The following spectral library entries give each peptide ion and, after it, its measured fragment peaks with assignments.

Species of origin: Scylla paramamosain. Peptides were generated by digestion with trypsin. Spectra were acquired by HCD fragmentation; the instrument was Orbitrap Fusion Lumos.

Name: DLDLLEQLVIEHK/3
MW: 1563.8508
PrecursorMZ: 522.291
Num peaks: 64
101.071 22 imm. Q
102.055 19 imm. E
110.071 98 imm. H
120.081 38
123.081 17
127.087 16
129.066 19
129.102 31 y1-H2O
130.086 16 y1-NH3
136.076 17
138.091 21
141.102 53
147.113 32 y1
156.077 33
156.102 47
169.086 26
175.119 22
178.304 55
183.113 81
184.097 29
185.165 23 internal-LV-CO
197.128 20
199.180 40 internal-LL-CO
201.123 999 a2
213.160 19 internal-LV
215.139 52 internal-LE-CO
221.103 15
227.175 26 internal-LL
229.118 260 b2
240.098 37 internal-EQ-H2O
242.150 21 internal-QL
243.134 66 internal-LE
249.098 41 internal-EH-H2O
258.108 35 internal-EQ
266.161 81 y2-H2O
267.109 61 internal-EH
284.172 171 y2
324.192 18
341.218 17 internal-QLV
342.202 53 internal-LDL
344.145 99 b3
353.182 46 internal-LEQ-H2O
371.193 58 internal-LEQ
380.193 33 internal-IEH
395.204 60 y3-H2O
413.214 75 y3
424.753 15 y7-H2O(2+)
452.249 20
457.229 23 b4
470.260 16 internal-EQLV
479.261 17 internal-VIEH
526.298 122 y4
541.334 26
583.345 18
599.304 16
625.366 113 y5
738.451 72 y6
848.497 15 y7-H2O
849.486 45 y7-NH3
866.508 40 y7
977.540 25 y8-H2O
995.551 70 y8
1108.638 18 y9
1109.637 24 y9 13C
Confidence: 99%

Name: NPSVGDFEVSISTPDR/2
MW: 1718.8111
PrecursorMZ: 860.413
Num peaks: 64
110.071 383
120.081 400 imm. F
136.076 212
156.077 165
157.097 123 internal-VG
158.092 106 y1-NH3
159.113 177 internal-SV-CO
167.081 233 internal-PS-H2O
175.119 969 y1
178.301 96
184.108 139 a2
185.092 209 internal-PS
187.108 112 internal-SV
195.076 647 b2-NH3
201.123 96 internal-SI
212.103 811 b2
213.087 116 internal-PD
230.113 100
235.108 76
240.098 172
249.123 78 internal-FE-CO
263.113 293
264.098 787
265.082 291
266.150 104
272.124 90 internal-VGD
273.119 107 y2-NH3
277.118 292 internal-FE
281.124 818 b3-H2O
282.108 353 b3-NH3
288.203 256
294.145 274
299.135 127 b3
320.124 117 internal-GDF
322.140 108
327.166 131
353.182 75
362.182 125
370.172 651 y3-NH3
387.198 380 y3
392.145 94 internal-DFE
449.166 169 internal-GDFE
456.209 91 internal-PSVGD
471.219 86 y4-NH3
488.245 131 y4
494.188 109
536.198 87
548.234 105
575.278 369 y5
617.256 80
688.362 188 y6
775.393 665 y7
874.462 601 y8
985.494 93 y9-H2O
1003.505 368 y9
1106.547 105
1132.563 86 y10-H2O
1150.573 800 y10
1265.601 224 y11
1278.596 111
1304.610 121 y12-H2O
1322.622 999 y12
1421.690 353 y13
1508.721 252 y14
Confidence: 99%